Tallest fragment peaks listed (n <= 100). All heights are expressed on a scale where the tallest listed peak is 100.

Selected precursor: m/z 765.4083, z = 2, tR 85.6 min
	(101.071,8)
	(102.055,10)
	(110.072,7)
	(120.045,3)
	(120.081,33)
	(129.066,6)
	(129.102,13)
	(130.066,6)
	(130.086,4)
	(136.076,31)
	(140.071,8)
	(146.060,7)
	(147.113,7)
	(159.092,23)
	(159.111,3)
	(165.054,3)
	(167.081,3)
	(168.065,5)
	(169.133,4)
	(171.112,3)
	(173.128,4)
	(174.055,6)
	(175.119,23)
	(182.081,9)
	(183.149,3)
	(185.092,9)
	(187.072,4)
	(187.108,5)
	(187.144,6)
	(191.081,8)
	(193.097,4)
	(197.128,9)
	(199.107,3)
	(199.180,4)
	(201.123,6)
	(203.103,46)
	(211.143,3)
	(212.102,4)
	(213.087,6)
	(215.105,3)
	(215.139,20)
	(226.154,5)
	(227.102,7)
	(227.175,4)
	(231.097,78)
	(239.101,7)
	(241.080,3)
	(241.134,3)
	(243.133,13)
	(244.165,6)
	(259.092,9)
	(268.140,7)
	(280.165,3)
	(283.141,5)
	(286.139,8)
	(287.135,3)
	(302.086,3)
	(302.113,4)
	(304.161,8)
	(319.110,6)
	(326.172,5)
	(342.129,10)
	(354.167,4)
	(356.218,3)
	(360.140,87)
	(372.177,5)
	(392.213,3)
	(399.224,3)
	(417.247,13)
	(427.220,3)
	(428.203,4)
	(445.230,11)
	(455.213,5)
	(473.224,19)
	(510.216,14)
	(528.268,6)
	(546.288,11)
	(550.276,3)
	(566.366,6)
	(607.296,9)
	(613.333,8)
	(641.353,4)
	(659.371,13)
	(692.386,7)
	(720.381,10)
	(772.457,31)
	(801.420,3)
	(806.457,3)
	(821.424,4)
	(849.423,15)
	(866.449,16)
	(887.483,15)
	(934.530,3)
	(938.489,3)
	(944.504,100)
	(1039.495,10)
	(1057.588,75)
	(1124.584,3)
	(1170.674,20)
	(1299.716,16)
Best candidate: TEEILGDLLEIER [99%]
Modifications: none
Formula: C66H112N16O25
Error: +2.3 ppm
Explained intensity: 60%
Cleavages seen: 11 of 12
Protein match: Cleavage and polyadenylation specificity factor subunit 1 (Cpsf160, Q9V726)
Position in protein: 1438-1450
Taxon: Drosophila melanogaster
Observed mass: 1528.802 Da
Explained peaks:
102.055,immonium E
171.112,int LG
175.119,y1
199.180,int IL-CO
203.103,a2
213.087,b2-H2O
215.139,int EI-CO
227.175,int IL
231.097,b2
241.080,int EE-H2O
243.133,int EI
259.092,int EE
286.139,int LGD
287.135,y2-NH3
304.161,y2
342.129,b3-H2O
354.167,int EEI-H2O
356.218,int EIL
360.140,b3
372.177,int EEI
399.224,int ILGD
417.247,y3
445.230,a4
455.213,b4-H2O
473.224,b4
546.288,y4
659.371,y5
772.457,y6
887.483,y7
944.504,y8
1057.588,y9
1170.674,y10
1299.716,y11

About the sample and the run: Sample origin: Drosophila melanogaster. The enzyme used for digestion was trypsin. Acquisition: HCD on Q Exactive.